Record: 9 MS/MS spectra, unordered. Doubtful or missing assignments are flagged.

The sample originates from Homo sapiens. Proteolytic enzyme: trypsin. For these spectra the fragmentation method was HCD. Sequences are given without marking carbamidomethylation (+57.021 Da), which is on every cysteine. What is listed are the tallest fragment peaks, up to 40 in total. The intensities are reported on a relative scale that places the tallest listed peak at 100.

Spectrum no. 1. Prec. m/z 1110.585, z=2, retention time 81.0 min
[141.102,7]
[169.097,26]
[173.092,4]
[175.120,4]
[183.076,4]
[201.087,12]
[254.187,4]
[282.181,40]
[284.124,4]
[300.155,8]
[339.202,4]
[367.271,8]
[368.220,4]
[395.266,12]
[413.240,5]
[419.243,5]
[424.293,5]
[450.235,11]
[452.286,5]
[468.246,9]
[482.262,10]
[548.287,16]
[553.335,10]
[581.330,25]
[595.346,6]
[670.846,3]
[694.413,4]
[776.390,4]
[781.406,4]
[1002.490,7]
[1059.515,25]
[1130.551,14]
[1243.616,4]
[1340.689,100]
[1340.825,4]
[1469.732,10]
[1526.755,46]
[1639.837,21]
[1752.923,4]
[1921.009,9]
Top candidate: EAVPALLGEPLAGPELDEMLR [0.99]
Explained peaks: y1 at 175.12, y3 at 419.24, y4 at 548.29, y6 at 776.39, y8 at 1002.49, y9 at 1059.52, y10 at 1130.55, y12 at 1340.69, y12^2 at 670.85, y13 at 1469.73, y14 at 1526.76, y15 at 1639.84, y16 at 1752.92, y18 at 1921.01, b2 at 201.09, b3 at 300.16, b5 at 468.25, b6 at 581.33, b7 at 694.41, b2-H2O at 183.08, b5-H2O at 450.24, a2 at 173.09, a6 at 553.34, internal PA-CO at 141.10, internal PA at 169.10, internal PAL at 282.18, internal GEP at 284.12, internal AVPA at 339.20, internal PALL at 395.27, internal LLGE at 413.24, internal PALLG at 452.29

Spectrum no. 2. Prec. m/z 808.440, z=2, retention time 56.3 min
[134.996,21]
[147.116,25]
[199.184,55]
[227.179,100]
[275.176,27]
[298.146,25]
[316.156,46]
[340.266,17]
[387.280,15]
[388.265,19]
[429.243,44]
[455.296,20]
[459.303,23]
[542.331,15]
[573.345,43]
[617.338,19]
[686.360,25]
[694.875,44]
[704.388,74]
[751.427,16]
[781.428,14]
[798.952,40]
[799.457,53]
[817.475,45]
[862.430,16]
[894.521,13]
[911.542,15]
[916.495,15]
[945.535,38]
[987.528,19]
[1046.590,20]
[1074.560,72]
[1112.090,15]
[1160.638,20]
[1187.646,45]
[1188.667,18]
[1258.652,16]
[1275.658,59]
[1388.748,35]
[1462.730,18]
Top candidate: LLLDNTQIMNALQK with an M+1 precursor [0.90]
Explained peaks: y1 at 147.12, y2 at 275.18, y3 at 388.27, y4 at 459.30, y5 at 573.35, y6 at 704.39, y7 at 817.48, y8 at 945.54, y9 at 1046.59, y10 at 1160.64, y11 at 1275.66, y12 at 1388.75, y12^2 at 694.88, b2 at 227.18, b3 at 340.27, b4 at 455.30, b8 at 911.54, y12-NH3^2 at 686.36, b7-NH3 at 781.43, a2 at 199.18, precursor-H2O^2 at 798.95, precursor-H2O^2 isotope at 799.46

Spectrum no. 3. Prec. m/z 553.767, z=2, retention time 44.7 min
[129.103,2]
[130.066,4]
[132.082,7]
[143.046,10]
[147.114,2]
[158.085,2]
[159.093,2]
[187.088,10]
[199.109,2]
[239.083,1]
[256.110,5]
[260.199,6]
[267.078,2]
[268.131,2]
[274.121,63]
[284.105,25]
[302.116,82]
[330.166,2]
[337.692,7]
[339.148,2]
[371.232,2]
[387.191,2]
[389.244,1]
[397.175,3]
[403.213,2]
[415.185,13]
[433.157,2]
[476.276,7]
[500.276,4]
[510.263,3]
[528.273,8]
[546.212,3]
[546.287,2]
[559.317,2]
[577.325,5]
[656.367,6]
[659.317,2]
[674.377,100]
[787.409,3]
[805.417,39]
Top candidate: DWMPTSELK [0.99]
Explained peaks: y1 at 147.11, y2 at 260.20, y3 at 389.24, y4 at 476.28, y5 at 577.33, y6 at 674.38, y6^2 at 337.69, y7 at 805.42, y7^2 at 403.21, b2 at 302.12, b3 at 433.16, y1-H2O at 129.10, y3-H2O at 371.23, y5-H2O at 559.32, y6-H2O at 656.37, y7-H2O at 787.41, b2-H2O at 284.11, a2 at 274.12, internal PT at 199.11, internal SEL at 330.17, internal WMP at 415.19, internal PTSEL at 528.27, imm(W) at 159.09

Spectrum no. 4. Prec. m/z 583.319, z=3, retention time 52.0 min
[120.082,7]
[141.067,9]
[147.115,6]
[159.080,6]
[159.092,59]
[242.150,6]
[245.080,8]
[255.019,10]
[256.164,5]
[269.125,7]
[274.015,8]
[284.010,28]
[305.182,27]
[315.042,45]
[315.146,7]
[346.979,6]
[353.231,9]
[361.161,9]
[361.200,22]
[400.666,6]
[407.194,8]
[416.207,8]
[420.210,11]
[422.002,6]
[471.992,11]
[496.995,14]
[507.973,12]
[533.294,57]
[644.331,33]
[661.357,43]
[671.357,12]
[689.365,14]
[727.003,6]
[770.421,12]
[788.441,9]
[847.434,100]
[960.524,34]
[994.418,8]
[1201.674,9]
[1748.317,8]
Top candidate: GTQFLAAVLWQLN(deam)GTK [0.99]
Explained peaks: y1 at 147.12, y3 at 305.18, y4 at 420.21, y5 at 533.29, y6 at 661.36, y7 at 847.43, y8 at 960.52, y11 at 1201.67, b2 at 159.08, b7 at 689.37, b8 at 788.44, y6-NH3 at 644.33, b2-H2O at 141.07, b3-H2O at 269.13, b7-H2O at 671.36, b8-H2O at 770.42, internal QL at 242.15, internal WQ at 315.15, imm(F) at 120.08, imm(W) at 159.09

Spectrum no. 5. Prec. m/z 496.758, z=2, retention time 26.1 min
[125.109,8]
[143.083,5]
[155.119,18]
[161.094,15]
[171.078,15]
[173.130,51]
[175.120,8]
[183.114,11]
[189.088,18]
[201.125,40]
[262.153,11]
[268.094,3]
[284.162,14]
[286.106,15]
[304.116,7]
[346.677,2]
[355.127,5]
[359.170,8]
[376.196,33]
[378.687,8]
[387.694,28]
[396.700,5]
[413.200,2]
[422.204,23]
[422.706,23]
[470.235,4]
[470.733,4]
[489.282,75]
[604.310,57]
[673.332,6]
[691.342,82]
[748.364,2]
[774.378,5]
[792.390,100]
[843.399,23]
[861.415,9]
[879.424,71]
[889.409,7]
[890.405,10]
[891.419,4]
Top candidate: LSTSDINSR [0.99]
Explained peaks: y1 at 175.12, y2 at 262.15, y3 at 376.20, y4 at 489.28, y5 at 604.31, y6 at 691.34, y7 at 792.39, y7^2 at 396.70, y8 at 879.42, b2 at 201.13, y3-NH3 at 359.17, y6-H2O at 673.33, y7-H2O at 774.38, y7-H2O^2 at 387.69, y8-H2O at 861.42, b2-H2O at 183.11, b3-H2O at 284.16, a2 at 173.13, internal ST-CO at 161.09, internal ST-H2O at 171.08, internal ST at 189.09, internal TSD-H2O at 286.11, internal TSD at 304.12

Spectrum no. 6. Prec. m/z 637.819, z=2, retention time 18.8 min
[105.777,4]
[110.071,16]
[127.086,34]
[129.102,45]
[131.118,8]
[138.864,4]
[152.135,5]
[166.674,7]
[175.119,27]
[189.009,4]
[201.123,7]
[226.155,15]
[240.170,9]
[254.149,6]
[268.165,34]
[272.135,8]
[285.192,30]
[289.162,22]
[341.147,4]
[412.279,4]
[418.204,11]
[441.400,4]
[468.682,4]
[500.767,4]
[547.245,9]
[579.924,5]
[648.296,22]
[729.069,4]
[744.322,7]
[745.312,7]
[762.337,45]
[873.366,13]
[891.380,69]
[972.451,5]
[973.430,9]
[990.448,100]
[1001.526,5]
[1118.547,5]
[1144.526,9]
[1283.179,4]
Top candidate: (carb)-IKVENTEENR [0.99]
Explained peaks: y1 at 175.12, y2 at 289.16, y3 at 418.20, y4 at 547.25, y5 at 648.30, y6 at 762.34, y7 at 891.38, y8 at 990.45, y9 at 1118.55, b2 at 285.19, y2-NH3 at 272.14, y6-H2O at 744.32, y6-NH3 at 745.31, y7-H2O at 873.37, y8-NH3 at 973.43, b2-NH3 at 268.17, a1 at 129.10

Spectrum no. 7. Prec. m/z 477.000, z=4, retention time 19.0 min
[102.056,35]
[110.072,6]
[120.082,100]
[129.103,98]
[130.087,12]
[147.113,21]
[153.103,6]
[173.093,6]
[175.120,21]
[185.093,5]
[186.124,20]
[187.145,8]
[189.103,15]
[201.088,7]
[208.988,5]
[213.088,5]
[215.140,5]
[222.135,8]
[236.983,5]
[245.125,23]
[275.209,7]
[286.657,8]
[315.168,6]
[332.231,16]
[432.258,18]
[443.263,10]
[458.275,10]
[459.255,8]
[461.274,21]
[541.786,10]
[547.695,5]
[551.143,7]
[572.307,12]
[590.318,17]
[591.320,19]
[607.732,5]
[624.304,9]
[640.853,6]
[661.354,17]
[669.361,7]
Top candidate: Q(deam)DPPSVVVTSHQAPGEKK [0.80]; QDPPSVVVTSHQAPGEKK with an M+1 precursor [0.10]
Either deamidation, or the instrument picked a heavier isotope.
Explained peaks, taking the likeliest candidate: y1 at 147.11, y2 at 275.21, y4 at 461.27, y10^2 at 541.79, y11^2 at 591.32, y12^2 at 640.85, y1-H2O at 129.10, y1-NH3 at 130.09, y4-H2O at 443.26, y4-H2O^2 at 222.14, a1 at 102.06, internal GEK at 315.17, imm(H) at 110.07

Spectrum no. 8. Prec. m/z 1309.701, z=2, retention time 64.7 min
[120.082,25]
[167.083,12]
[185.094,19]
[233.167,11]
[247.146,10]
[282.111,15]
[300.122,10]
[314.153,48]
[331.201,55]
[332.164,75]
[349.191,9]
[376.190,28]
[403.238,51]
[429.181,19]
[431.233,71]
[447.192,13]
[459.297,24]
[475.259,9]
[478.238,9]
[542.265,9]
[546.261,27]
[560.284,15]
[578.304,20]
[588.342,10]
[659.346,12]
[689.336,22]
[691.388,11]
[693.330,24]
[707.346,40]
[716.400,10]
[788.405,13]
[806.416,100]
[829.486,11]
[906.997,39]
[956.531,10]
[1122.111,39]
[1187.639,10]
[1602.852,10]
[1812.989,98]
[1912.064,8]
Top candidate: FLDPSFVPITNSLTQELQEKPSK [0.90]
Explained peaks: y3 at 331.20, y4 at 459.30, y5 at 588.34, y6 at 716.40, y7 at 829.49, y10 at 1187.64, y14 at 1602.85, y16 at 1812.99, y16^2 at 907.00, y17 at 1912.06, y17^2 at 956.53, y20^2 at 1122.11, b3 at 376.19, b6 at 707.35, b7 at 806.42, b5-H2O at 542.27, b6-H2O at 689.34, b7-H2O at 788.41, a2 at 233.17, internal PS-H2O at 167.08, internal PS at 185.09, internal FV at 247.15, internal DPS-H2O at 282.11, internal DPS at 300.12, internal PSF-H2O at 314.15, internal PSF at 332.16, internal PSFV at 431.23, internal DPSF at 447.19, imm(F) at 120.08

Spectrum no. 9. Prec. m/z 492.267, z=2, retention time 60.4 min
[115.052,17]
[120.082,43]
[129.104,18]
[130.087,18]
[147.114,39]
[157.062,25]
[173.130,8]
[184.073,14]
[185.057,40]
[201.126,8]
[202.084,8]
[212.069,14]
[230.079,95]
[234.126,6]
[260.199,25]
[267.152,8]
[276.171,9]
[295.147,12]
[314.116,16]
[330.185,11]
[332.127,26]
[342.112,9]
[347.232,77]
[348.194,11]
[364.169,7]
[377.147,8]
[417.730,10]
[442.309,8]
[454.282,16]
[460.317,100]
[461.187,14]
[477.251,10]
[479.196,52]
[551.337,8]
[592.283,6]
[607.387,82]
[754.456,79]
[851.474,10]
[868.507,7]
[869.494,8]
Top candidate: N(deam)NFFLSLK [0.55]; NN(deam)FFLSLK [0.45]
The fragments leave the site open.
Explained peaks, taking the likeliest candidate: y1 at 147.11, y2 at 260.20, y3 at 347.23, y4 at 460.32, y5 at 607.39, y6 at 754.46, y7 at 868.51, b2 at 230.08, b3 at 377.15, y1-H2O at 129.10, y1-NH3 at 130.09, y4-H2O at 442.31, y7-NH3 at 851.47, b2-H2O at 212.07, a2 at 202.08, internal LS-CO at 173.13, internal LS at 201.13, internal FF-CO at 267.15, internal FF at 295.15, internal FLS-H2O at 330.19, internal FLS at 348.19, imm(F) at 120.08